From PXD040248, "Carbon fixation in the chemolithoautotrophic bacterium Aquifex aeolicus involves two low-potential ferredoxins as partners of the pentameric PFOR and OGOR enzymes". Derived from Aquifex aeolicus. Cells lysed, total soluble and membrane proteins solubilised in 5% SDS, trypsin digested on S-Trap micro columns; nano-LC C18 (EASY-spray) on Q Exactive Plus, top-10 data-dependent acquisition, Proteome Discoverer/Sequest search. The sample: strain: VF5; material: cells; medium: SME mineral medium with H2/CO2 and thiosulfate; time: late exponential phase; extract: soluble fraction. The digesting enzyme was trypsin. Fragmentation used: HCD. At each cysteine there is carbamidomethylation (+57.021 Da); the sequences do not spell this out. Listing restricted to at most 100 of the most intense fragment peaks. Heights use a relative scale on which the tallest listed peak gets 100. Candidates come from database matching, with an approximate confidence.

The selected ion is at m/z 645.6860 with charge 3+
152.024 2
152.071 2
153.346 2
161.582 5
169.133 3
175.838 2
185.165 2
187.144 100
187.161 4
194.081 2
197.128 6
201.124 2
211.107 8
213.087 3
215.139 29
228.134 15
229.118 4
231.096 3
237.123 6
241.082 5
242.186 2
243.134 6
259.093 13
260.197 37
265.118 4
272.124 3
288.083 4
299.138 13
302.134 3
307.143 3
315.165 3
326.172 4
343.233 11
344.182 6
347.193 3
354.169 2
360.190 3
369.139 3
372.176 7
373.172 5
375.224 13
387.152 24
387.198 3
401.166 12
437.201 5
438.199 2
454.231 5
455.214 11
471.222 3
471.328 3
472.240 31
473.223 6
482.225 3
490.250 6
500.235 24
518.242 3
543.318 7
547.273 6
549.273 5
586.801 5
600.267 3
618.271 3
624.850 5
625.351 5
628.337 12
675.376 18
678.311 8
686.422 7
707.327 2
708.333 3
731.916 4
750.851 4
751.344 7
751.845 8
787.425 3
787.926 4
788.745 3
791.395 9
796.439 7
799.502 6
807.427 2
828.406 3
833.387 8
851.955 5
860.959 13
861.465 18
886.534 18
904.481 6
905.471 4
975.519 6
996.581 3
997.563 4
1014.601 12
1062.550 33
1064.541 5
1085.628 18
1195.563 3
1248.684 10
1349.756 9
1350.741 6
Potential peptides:
* TLEEITYAQSLTNKPVK, very strong, 99%
Monoisotopic mass: 1934.0361 Da; Precursor error: +0.1 ppm; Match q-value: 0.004; Protein match: 5-methyltetrahydropteroyltriglutamate--homocysteine methyltransferase (metE, O67606); Protein positions: 536-552; Taxon: Aquifex aeolicus; Peptide ends: one end was not made by the enzyme
Peak annotations: 343.233 = y3, 471.328 = y4, 686.422 = y6, 799.502 = y7, 886.534 = y8, 1014.601 = y9, 1085.628 = y10, 543.318 = y10^2, 1248.684 = y11, 624.850 = y11^2, 1349.756 = y12, 675.376 = y12^2, 731.916 = y13^2, 796.439 = y14^2, 860.959 = y15^2, 215.139 = b2, 344.182 = b3, 473.223 = b4, 996.581 = y9-H2O, 997.563 = y9-NH3, 787.425 = y14-H2O^2, 787.926 = y14-NH3^2, 851.955 = y15-H2O^2, 197.128 = b2-H2O, 326.172 = b3-H2O, 455.214 = b4-H2O, 187.144 = a2, 354.169 = internal-LEE-H2O, 372.176 = internal-LEE, 625.351 = y11^2 isotope, 861.465 = y15^2 isotope